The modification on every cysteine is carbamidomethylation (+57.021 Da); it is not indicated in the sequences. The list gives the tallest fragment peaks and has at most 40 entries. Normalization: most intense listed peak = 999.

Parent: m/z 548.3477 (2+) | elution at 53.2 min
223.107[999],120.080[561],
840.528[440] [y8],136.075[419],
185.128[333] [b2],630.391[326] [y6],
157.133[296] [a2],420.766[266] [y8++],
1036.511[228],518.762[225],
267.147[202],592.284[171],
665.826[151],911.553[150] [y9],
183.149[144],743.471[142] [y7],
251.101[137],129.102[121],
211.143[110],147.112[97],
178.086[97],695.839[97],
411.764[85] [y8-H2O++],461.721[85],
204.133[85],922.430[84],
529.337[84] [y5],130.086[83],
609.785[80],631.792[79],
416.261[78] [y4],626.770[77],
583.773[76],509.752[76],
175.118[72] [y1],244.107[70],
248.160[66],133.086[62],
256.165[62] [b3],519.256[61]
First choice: ALAPLTILAGR (prob. 99%)
Modifications: none
Formula: C50H90N14O13
Monoisotopic mass: 1094.6812 Da
Cleavages seen: 7 of 10
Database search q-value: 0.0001
Measured neutral mass: 1094.681 Da
Residues whose order the peaks leave open: A1-L2, L8-G10

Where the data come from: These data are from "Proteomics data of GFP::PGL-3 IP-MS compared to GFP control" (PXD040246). The sample was obtained from Caenorhabditis elegans. Experimental condition: material: embryos; treatment: heat stress (26 °C); extract: GFP-Trap immunoprecipitation. The digesting enzyme was trypsin. These are HCD spectra acquired on Orbitrap Exploris 480.